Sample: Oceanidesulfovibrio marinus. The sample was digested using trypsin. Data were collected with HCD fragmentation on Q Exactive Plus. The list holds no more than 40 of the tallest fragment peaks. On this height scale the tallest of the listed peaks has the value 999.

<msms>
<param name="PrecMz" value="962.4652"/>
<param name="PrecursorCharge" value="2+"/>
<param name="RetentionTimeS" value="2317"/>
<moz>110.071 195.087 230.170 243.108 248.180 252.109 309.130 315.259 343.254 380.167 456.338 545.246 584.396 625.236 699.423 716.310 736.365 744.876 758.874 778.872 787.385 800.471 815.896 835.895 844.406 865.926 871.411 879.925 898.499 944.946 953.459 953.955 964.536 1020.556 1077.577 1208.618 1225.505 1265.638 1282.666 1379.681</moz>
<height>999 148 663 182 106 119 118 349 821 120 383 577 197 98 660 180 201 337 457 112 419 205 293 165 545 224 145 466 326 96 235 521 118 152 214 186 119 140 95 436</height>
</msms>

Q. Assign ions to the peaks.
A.
545.246 → y6
716.310 → y8 +GN
1225.505 → y13
343.254 → b1 +(+229.16)-I
456.338 → b2 +I
584.396 → b3 +Q
699.423 → b4 +D
800.471 → b5 +T
1020.556 → b7 +YG
1077.577 → b8 +G
1208.618 → b9 +M
1265.638 → b10 +G
1379.681 → b11 +N
758.874 → b12++ +H
787.385 → b13++ +G
815.896 → b14++ +G
844.406 → b15++ +G
879.925 → b16++ +A
778.872 → b13-NH3++
835.895 → b15-NH3++
871.411 → b16-NH3++
315.259 → a1
953.459 → precursor-H2O++
953.955 → precursor-NH3++
195.087 → internal-HG
243.108 → internal-GGGA
252.109 → internal-NH
309.130 → internal-GNH
110.071 → imm H
230.170 → intact tag

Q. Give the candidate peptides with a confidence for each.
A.
1. (+229.16)-IIQDTYGGMGNHGGGAF [99%]